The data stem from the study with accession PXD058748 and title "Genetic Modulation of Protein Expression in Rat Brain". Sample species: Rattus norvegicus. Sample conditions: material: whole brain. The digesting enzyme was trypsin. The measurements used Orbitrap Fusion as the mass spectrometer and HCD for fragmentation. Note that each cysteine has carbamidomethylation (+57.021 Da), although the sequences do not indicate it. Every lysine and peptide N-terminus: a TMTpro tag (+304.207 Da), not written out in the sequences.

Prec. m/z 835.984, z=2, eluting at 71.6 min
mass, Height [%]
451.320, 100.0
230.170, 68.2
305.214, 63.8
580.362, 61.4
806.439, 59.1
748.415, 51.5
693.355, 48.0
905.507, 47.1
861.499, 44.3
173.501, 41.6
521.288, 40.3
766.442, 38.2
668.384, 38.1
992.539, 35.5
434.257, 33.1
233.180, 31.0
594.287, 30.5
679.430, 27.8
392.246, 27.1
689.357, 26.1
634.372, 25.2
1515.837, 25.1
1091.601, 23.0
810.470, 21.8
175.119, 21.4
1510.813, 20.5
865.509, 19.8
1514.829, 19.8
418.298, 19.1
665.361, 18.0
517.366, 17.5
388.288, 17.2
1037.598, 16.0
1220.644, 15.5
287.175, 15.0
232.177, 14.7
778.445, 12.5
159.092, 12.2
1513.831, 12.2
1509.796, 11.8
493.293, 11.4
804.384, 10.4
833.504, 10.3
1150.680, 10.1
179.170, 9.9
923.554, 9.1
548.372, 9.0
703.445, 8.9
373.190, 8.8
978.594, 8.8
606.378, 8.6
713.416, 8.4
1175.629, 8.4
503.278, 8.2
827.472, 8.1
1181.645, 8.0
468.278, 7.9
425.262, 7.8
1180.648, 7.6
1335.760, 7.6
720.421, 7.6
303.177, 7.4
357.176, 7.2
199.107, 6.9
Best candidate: SELNLMVEK, 0.99
Modifications: only the fixed ones | Calculated monoisotopic mass: 1669.9570 Da | Matched intensity: 43% | Measured neutral mass: 1669.953 Da
Peaks accounted for:
- y(1), 451.320
- y(2), 580.362
- y(3), 679.430
- y(4), 810.470
- y(5), 923.554
- y(6), 1037.598
- y(7), 1150.680
- b(1), 392.246
- b(2), 521.288
- b(3), 634.372
- b(4), 748.415
- b(5), 861.499
- b(6), 992.539
- b(7), 1091.601
- b(8), 1220.644
- b(2)-H2O, 503.278
- a(2), 493.293
- a(3), 606.378
- a(4), 720.421
- a(5), 833.504
- p-NH3²⁺, 827.472
- int. ELN, 357.176
- intact tag, 305.214
Likely also present: ECVIVWEK (2+), giving b(2) 594.287, b(3) 693.355, y(3) 766.442, b(4) 806.439, y(4) 865.509, b(5) 905.507, y(5) 978.594